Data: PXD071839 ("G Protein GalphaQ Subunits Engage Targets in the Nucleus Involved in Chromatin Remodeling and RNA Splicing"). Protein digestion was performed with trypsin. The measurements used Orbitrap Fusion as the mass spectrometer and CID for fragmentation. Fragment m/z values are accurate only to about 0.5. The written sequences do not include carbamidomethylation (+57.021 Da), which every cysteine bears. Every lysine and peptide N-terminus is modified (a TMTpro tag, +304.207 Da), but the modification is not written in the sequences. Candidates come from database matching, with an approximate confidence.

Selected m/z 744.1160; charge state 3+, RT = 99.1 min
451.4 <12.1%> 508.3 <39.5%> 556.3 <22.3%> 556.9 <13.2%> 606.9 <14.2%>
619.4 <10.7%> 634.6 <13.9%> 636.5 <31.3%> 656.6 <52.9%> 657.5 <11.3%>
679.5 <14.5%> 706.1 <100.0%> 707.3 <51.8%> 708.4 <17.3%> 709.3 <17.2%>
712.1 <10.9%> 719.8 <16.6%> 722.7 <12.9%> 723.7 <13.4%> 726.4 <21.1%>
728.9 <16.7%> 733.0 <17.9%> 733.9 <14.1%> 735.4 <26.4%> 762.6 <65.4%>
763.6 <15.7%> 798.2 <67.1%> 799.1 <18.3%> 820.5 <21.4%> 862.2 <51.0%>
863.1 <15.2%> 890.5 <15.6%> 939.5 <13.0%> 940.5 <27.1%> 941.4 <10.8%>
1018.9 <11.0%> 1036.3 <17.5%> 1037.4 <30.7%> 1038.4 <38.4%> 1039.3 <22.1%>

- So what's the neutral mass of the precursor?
  Computed: 2229.326 Da. Method: (m/z − 1.00728) × 3.

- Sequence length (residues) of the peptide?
  It has 12 residues.

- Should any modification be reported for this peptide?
  Nope.

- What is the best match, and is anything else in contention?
  1) KMQDTVVLAQGK | near certain, 99%

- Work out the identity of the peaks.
  706.1 -> b7 2+, 798.2 -> b9 2+, 762.6 -> b8 2+, 656.6 -> b6 2+, 862.2 -> b10 2+, 508.3 -> y2, 636.5 -> y3, 556.3 -> b4 2+, 820.5 -> y5, 890.5 -> b11 2+, 606.9 -> b5 2+, 451.4 -> y1, 619.4 -> y3-NH3

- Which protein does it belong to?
  Liprin-beta-1 (PPFIBP1, Q86W92), residues 338 to 349.

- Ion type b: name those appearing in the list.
  b4, b5, b6, b7, b8, b9, b10 and b11.